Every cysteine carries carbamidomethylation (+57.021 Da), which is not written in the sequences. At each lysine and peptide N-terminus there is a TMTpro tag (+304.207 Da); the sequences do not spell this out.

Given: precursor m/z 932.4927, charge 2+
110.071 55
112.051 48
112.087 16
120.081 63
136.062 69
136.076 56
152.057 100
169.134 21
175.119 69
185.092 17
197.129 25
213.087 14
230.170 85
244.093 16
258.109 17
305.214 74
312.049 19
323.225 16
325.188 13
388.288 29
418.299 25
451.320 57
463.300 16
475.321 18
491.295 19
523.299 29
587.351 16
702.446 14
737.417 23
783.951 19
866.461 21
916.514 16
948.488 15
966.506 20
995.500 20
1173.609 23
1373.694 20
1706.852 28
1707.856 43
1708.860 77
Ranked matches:
  WAEGAESLEVLAER - 90%
Modifications: only the fixed ones
Monoisotopic mass: 1862.9699 Da
Mass error: +0.5 ppm
Bond coverage: 5 of 13
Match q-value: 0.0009
Protein match: [F-actin]-monooxygenase MICAL1 (MICAL1, Q8TDZ2)
Neutral mass: 1862.971 Da
Order taken from the database: A2-E3, G4-E6, S7-E9, V10-E13
Marked peaks: [(175.12, "y1"), (587.35, "y5"), (916.51, "y8"), (1173.61, "y11"), (1373.69, "y13"), (491.30, "b1"), (948.49, "b6"), (463.30, "a1"), (112.09, "imm. R-NH3"), (305.21, "whole tag")]

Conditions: The specimen is from Homo sapiens. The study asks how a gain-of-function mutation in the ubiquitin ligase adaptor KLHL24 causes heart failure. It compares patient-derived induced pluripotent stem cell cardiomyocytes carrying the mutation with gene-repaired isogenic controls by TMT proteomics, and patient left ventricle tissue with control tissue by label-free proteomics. Protease for the digest: trypsin. MS2 spectra: HCD, acquired on Orbitrap Exploris 480.